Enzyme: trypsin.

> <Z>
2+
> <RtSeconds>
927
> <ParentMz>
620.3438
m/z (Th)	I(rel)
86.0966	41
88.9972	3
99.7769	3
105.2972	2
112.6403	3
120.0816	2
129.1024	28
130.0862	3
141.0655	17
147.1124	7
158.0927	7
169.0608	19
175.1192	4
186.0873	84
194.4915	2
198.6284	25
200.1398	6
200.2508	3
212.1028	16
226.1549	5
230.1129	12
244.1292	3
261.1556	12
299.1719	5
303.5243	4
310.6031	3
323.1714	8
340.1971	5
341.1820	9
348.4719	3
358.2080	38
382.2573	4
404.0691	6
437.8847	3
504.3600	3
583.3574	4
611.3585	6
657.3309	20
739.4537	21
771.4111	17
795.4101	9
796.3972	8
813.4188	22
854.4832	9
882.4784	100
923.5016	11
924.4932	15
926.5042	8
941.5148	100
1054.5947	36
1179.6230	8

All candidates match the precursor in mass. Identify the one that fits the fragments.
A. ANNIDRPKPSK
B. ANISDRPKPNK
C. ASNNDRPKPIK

Final answer: B, ANISDRPKPNK. Matching the b and y ions to the spectrum gives 3 for A, 12 for B and 1 for C.

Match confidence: very high, 99%
What each peak is: 882.4784 is b8; 941.5148 is y8; 186.0873 is b2; 86.0966 is immonium L/I; 358.2080 is y3; 1054.5947 is y9; 129.1024 is y1-H2O; 739.4537 is y6; 657.3309 is b6; 169.0608 is b2-NH3; 212.1028 is int. PN; 924.4932 is y8-NH3; 261.1556 is y2; 923.5016 is y8-H2O; 854.4832 is y7; 341.1820 is y3-NH3; 147.1124 is y1; 158.0927 is a2; 340.1971 is y3-H2O; 226.1549 is int. PK; 299.1719 is b3; 583.3574 is y5; 382.2573 is int. RPK; 130.0862 is y1-NH3; 244.1292 is y2-NH3